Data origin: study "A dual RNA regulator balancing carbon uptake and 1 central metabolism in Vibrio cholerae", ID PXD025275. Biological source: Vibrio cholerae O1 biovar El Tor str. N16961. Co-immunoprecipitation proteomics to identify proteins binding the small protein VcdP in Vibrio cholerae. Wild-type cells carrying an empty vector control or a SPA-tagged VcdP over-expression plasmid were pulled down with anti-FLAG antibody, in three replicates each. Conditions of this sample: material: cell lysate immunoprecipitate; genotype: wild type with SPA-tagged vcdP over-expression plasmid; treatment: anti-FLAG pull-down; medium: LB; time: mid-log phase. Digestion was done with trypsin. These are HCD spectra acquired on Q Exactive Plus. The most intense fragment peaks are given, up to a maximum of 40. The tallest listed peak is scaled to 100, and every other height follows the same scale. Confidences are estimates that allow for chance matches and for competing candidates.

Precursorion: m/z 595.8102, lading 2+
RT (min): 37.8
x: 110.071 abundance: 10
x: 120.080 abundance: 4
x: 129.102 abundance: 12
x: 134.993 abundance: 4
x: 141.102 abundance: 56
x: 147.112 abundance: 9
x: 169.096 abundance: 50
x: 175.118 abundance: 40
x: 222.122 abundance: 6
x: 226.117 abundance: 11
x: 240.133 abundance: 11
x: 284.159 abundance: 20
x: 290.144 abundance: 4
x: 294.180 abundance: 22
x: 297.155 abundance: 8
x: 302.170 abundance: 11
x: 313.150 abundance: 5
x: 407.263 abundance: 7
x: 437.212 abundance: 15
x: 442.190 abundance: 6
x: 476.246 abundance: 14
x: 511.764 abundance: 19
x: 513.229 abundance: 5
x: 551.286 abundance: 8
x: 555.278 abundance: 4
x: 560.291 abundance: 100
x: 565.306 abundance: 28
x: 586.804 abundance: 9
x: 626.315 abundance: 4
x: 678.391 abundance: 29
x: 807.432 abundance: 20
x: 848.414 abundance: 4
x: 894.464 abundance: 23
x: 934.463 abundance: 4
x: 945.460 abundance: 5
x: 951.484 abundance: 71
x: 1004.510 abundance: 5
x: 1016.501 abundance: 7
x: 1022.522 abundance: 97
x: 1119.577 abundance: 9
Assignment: APAGSEIKFDR, 99%
Modified residues: none; Precursor mass error: -2.8 ppm; Share of listed intensity explained: 87%; Backbone bonds with an ion: 10 of 10; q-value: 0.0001; Observed mass: 1189.606 Da; Residues whose order the peaks leave open: none
Annotated peaks: y(1)+ +R (175.118), y(2)+ +D (290.144), y(3)+ +F (437.212), y(4)+ +K (565.306), y(5)+ +I (678.391), y(6)+ +E (807.432), y(7)+ +S (894.464), y(8)+ +G (951.484), y(8)++ (476.246), y(9)+ +A (1022.522), y(9)++ (511.764), y(10)+ +P (1119.577), y(10)++ (560.291), b(2)+ +AP (169.096), b(3)+ +A (240.133), b(4)+ +G (297.155), b(6)+ +SE (513.229), b(7)+ +I (626.315), b(10)+ +KFD (1016.501), y(8)-NH3+ (934.463), y(9)-H2O+ (1004.510), y(10)-H2O++ (551.286), b(3)-H2O+ (222.122), a(2)+ (141.102), precursor-H2O++ (586.804), internal PAG (226.117), internal PAGS (313.150), internal PAGSE (442.190), internal PAGSEI (555.278), F immonium (120.080)